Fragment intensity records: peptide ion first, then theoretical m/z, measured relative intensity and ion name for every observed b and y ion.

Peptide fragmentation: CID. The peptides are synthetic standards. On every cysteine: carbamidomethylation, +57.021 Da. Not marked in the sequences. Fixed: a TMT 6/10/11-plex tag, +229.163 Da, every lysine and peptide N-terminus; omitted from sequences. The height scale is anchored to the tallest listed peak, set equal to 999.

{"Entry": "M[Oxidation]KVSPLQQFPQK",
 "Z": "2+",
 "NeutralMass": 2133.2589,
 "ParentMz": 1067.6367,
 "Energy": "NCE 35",
 "mz_array": [376.276, 377.206, 504.334, 601.387, 693.913, 700.909, 734.464, 748.456, 767.447, 815.973, 833.532, 876.514, 879.538, 880.003, 920.564, 1004.573, 1117.657, 1130.701, 1214.709, 1258.759, 1301.741, 1386.818, 1400.810, 1533.886, 1758.068, 1758.998],
 "intensity_array": [190, 40, 30, 999, 40, 10, 80, 300, 40, 20, 160, 120, 100, 110, 160, 150, 20, 80, 290, 110, 340, 190, 100, 529, 50, 110],
 "label": ["y1+", "b1+", "y2+", "y3+", "b8++", "y10++", "b2+", "y4+", "b9++", "b10++", "b3+", "y5+", "y11++", "b11++", "b4+", "y6+", "y7+", "b6+", "y8+", "b7+", "y9+", "b8+", "y10+", "b9+", "y11+", "b11+"]}

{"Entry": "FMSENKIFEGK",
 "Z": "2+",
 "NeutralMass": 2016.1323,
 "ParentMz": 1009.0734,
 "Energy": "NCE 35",
 "mz_array": [376.276, 377.239, 433.297, 508.279, 562.340, 590.379, 595.311, 598.331, 647.400, 654.873, 709.408, 711.922, 724.354, 728.407, 755.438, 792.928, 820.958, 822.492, 838.397, 1179.750, 1195.655, 1293.793, 1308.739, 1422.836, 1455.807, 1509.868, 1584.850, 1640.908, 1641.871],
 "intensity_array": [200, 290, 999, 290, 330, 110, 190, 230, 539, 250, 919, 90, 400, 150, 280, 629, 689, 749, 260, 300, 789, 529, 689, 170, 380, 390, 969, 340, 380],
 "label": ["y1+", "b1+", "y2+", "b2+", "y3+", "y6++", "b3+", "b6++", "y7++", "b7++", "y4+", "y8++", "b4+", "b8++", "y9++", "b9++", "y10++", "y5+", "b5+", "y6+", "b6+", "y7+", "b7+", "y8+", "b8+", "y9+", "b9+", "y10+", "b10+"]}

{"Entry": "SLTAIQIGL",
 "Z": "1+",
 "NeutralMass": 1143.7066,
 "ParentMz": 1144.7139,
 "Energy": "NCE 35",
 "mz_array": [430.266, 531.334, 602.371, 715.455, 843.514, 956.598, 1013.619],
 "intensity_array": [50, 140, 340, 490, 999, 919, 260],
 "label": ["y4+", "b3+", "b4+", "b5+", "b6+", "b7+", "b8+"]}

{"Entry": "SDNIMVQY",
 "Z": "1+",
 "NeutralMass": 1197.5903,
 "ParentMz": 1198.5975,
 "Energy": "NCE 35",
 "mz_array": [432.229, 546.272, 659.356, 790.397, 889.465, 1017.524],
 "intensity_array": [170, 190, 390, 889, 999, 879],
 "label": ["b2+", "b3+", "b4+", "b5+", "b6+", "b7+"]}

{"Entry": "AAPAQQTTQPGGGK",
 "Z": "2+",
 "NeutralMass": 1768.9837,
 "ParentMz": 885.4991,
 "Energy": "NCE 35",
 "mz_array": [301.207, 372.244, 376.276, 433.297, 490.319, 540.334, 547.340, 615.836, 644.393, 668.393, 699.881, 735.399, 772.451, 796.451, 873.499, 897.499, 974.547, 998.547, 1102.605, 1126.605, 1230.664, 1301.701, 1337.701, 1394.723, 1398.754, 1469.791],
 "intensity_array": [90, 190, 30, 30, 60, 60, 30, 20, 999, 70, 60, 60, 70, 130, 130, 30, 140, 50, 70, 509, 60, 20, 20, 20, 350, 70],
 "label": ["b1+", "b2+", "y1+", "y2+", "y3+", "b4+", "y4+", "y10++", "y5+", "b5+", "y12++", "y13++", "y6+", "b6+", "y7+", "b7+", "y8+", "b8+", "y9+", "b9+", "y10+", "y11+", "b12+", "b13+", "y12+", "y13+"]}

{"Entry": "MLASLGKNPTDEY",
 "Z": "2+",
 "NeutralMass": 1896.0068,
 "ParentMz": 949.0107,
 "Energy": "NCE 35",
 "mz_array": [361.211, 474.295, 545.332, 580.367, 624.251, 632.364, 633.332, 637.389, 685.915, 736.439, 738.294, 745.448, 768.909, 793.952, 802.469, 858.474, 1095.552, 1152.573, 1159.727, 1265.657, 1273.770, 1352.690, 1423.727, 1536.811],
 "intensity_array": [60, 70, 70, 50, 40, 80, 30, 150, 20, 90, 20, 90, 60, 999, 40, 350, 30, 130, 50, 50, 70, 50, 50, 40],
 "label": ["b1+", "b2+", "b3+", "b7++", "y5+", "b4+", "y9++", "b8++", "b9++", "b10++", "y6+", "b5+", "y12++", "b11++", "b6+", "b12++", "y7+", "y8+", "b7+", "y9+", "b8+", "y10+", "y11+", "y12+"]}

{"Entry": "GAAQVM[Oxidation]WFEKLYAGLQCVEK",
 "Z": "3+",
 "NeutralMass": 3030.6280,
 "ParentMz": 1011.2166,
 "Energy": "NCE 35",
 "mz_array": [376.276, 505.318, 557.324, 656.393, 764.417, 811.942, 868.484, 884.016, 892.476, 948.537, 950.016, 985.534, 1022.071, 1062.582, 1070.587, 1115.111, 1133.619, 1134.616, 1296.682, 1328.687],
 "intensity_array": [500, 250, 250, 250, 500, 500, 749, 749, 500, 500, 999, 999, 250, 999, 500, 500, 749, 749, 749, 500],
 "label": ["y1+", "y2+", "b4+", "b5+", "y4+", "b10++", "b11++", "y11++", "y5+", "y12++", "b12++", "b13++", "y13++", "y7+", "b15++", "y14++", "y8+", "b16++", "y9+", "b19++"]}